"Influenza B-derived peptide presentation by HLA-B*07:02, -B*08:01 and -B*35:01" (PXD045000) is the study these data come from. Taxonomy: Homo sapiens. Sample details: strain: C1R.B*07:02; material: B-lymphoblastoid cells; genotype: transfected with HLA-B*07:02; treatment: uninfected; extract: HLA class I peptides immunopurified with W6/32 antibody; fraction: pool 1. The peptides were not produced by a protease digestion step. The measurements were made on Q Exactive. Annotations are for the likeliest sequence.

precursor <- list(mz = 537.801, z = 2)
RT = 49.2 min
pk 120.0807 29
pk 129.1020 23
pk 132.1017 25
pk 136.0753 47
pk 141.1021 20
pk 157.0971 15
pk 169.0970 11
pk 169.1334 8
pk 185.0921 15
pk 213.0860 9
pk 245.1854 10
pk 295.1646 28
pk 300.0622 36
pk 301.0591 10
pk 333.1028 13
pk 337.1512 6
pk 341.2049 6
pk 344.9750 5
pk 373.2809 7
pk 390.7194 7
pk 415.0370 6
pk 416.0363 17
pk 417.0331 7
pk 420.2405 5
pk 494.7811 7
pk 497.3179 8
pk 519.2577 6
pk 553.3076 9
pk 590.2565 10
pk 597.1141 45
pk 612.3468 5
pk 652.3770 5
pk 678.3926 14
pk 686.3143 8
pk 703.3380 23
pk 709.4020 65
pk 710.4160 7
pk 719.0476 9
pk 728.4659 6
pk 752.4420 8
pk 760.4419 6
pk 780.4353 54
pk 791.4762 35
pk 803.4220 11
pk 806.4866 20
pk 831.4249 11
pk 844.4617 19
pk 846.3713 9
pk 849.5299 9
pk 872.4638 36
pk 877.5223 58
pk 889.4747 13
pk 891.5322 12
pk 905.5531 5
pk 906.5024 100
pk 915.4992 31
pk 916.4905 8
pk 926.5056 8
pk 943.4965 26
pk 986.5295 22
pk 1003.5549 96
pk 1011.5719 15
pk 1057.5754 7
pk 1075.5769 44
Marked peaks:
  132.1017 y1 +L
  295.1646 y2 +Y
  678.3926 y5 +RVQ
  791.4762 y6 +L
  906.5024 y7 +D
  1003.5549 y8 +P
  169.0970 b2 +AP
  553.3076 b5 +DLR
  652.3770 b6 +V
  780.4353 b7 +Q
  390.7194 b7++
  943.4965 b8 +Y
  889.4747 y7-NH3
  986.5295 y8-NH3
  141.1021 a2
  752.4420 a7
  915.4992 a8
  185.0921 int. PD-CO
  213.0860 int. PD
  497.3179 int. LRVQ
  709.4020 int. PDLRVQ
  136.0753 immonium Y
Possible identities:
- APDLRVQYL (prob. 0.99)
Modified residues: none | Monoisotopic mass: 1073.5869 Da | Intensity explained: 52% | Bond coverage: 8 of 8 | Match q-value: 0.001 | Protein's organism: Homo sapiens | Precursor neutral mass: 1073.587 Da